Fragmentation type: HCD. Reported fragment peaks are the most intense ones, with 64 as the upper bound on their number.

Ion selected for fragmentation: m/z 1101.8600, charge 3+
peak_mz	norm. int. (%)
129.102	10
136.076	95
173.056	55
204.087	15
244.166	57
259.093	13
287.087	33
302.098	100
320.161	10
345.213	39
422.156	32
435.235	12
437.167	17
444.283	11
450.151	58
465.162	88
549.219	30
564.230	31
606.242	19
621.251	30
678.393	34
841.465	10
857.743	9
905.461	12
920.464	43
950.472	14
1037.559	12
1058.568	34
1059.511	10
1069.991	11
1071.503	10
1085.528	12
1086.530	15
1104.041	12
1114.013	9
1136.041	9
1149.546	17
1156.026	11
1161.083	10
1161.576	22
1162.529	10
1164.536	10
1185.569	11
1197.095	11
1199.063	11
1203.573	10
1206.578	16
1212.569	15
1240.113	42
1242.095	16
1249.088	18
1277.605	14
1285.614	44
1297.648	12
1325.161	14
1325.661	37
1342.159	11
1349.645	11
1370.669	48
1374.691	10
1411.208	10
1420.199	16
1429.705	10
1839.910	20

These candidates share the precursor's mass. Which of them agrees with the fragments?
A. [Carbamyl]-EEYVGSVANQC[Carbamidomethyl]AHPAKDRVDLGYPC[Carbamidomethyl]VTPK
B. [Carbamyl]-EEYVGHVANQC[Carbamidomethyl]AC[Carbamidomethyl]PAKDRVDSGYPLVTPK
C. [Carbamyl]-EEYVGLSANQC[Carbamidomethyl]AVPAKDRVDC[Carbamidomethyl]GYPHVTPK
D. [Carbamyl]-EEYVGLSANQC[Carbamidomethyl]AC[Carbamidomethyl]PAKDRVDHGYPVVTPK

C - [Carbamyl]-EEYVGLSANQC[Carbamidomethyl]AVPAKDRVDC[Carbamidomethyl]GYPHVTPK.

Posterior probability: 99%
Fragment annotation: y2 244.166; y3 345.213; y4 444.283; y6 678.393; y7 841.465; y16 1839.910; y16^2 920.464; y19^2 1085.528; y21^2 1206.578; y22^2 1242.095; y23^2 1285.614; y24^2 1342.159; y25^2 1370.669; y26^2 1420.199; b1 173.056; b2 302.098; b3 465.162; b4 564.230; b5 621.251; y1-18 129.102; y26-18^2 1411.208; a3 437.167; internal YVG 320.161; internal PHVT 435.235; immonium Y 136.076